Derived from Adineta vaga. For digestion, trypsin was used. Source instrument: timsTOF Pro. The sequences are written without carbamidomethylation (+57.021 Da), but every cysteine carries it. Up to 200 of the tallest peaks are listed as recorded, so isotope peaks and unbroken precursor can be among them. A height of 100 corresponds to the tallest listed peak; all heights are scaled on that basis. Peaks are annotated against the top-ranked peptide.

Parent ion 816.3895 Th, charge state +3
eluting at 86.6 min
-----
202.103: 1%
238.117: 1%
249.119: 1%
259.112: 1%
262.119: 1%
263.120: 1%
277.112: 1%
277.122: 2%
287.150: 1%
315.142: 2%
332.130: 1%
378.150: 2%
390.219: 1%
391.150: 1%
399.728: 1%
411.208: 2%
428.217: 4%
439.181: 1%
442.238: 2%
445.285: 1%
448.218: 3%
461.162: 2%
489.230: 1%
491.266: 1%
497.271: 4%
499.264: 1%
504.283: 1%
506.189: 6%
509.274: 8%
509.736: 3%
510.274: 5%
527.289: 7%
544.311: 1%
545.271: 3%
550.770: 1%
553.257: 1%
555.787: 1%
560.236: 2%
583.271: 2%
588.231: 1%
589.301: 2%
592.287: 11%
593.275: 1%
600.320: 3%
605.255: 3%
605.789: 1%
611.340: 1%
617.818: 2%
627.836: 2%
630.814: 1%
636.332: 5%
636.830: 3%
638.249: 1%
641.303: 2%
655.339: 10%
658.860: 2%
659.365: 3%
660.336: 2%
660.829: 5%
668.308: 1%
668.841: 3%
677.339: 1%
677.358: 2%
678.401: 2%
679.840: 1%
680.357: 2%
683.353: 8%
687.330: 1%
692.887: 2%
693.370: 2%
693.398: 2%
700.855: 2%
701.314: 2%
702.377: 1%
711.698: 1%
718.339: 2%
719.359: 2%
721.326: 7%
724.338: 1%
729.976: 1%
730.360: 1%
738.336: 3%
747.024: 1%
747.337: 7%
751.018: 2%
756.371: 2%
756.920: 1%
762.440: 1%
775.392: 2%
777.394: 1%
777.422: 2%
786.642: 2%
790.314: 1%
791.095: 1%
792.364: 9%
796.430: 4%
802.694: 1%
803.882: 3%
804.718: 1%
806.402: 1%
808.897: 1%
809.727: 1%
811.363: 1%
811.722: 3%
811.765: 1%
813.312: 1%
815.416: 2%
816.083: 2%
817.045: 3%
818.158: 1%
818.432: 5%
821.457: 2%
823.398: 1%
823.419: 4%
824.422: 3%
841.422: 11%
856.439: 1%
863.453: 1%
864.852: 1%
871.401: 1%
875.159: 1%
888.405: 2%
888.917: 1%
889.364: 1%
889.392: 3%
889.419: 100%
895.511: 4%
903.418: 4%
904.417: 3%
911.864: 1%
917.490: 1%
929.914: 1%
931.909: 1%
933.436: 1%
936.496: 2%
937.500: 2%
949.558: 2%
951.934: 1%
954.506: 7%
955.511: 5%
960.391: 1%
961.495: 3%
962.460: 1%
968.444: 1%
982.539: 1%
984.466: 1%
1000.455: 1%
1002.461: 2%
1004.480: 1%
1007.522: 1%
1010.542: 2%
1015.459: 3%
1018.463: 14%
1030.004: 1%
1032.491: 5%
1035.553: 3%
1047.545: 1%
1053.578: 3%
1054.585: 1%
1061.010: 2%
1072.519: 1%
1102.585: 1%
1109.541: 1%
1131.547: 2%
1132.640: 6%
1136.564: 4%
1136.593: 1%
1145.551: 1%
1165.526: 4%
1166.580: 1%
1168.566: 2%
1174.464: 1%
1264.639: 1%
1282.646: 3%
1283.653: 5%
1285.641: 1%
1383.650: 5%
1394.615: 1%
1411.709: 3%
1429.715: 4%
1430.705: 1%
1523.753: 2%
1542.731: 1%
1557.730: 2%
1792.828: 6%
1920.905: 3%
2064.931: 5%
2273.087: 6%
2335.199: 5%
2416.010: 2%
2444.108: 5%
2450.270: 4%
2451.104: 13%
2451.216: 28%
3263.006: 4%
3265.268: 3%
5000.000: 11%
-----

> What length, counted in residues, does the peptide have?
Residues: 22.

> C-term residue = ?
It is arginine (R).

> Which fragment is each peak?
592.287 is y5; 721.326 is y6; 792.364 is y7; 889.419 is y8; 1018.463 is y9; 509.736 is y9^2+; 1165.526 is y10; 583.271 is y10^2+; 1394.615 is y12; 747.337 is y13^2+; 803.882 is y14^2+; 1792.828 is y15; 1920.905 is y16; 1061.010 is y18^2+; 428.217 is b5; 527.289 is b6; 655.339 is b7; 841.422 is b8; 954.506 is b9; 1053.578 is b10; 1282.646 is b12; 1429.715 is b13; 2273.087 is b21; 871.401 is y8-H2O; 1000.455 is y9-H2O; 738.336 is y13-H2O^2+; 888.405 is y15-NH3^2+; 951.934 is y16-H2O^2+; 238.117 is b3-H2O; 509.274 is b6-H2O; 823.419 is b8-H2O; 936.496 is b9-H2O; 1035.553 is b10-H2O; 1264.639 is b12-H2O; 1411.709 is b13-H2O; 262.119 is int NF; 497.271 is int PATVQ; 506.189 is int DNFE; 683.353 is int PATVQW; 510.274 is b6-H2O M+1; 824.422 is b8-H2O M+1; 937.500 is b9-H2O M+1; 955.511 is b9 M+1; 1054.585 is b10 M+1; 1283.653 is b12 M+1

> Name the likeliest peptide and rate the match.
ASPATVQWLVDNFEPAEGCSLR
Posterior probability: 99%

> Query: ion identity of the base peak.
Peak at m/z 889.419, assigned y8: the last 8 residues (PAEGCSLR), charge 1+.

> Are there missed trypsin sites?
No.

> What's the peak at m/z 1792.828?
What appears at m/z 1792.828 is y15, namely the last 15 residues (WLVDNFEPAEGCSLR), charge 1+.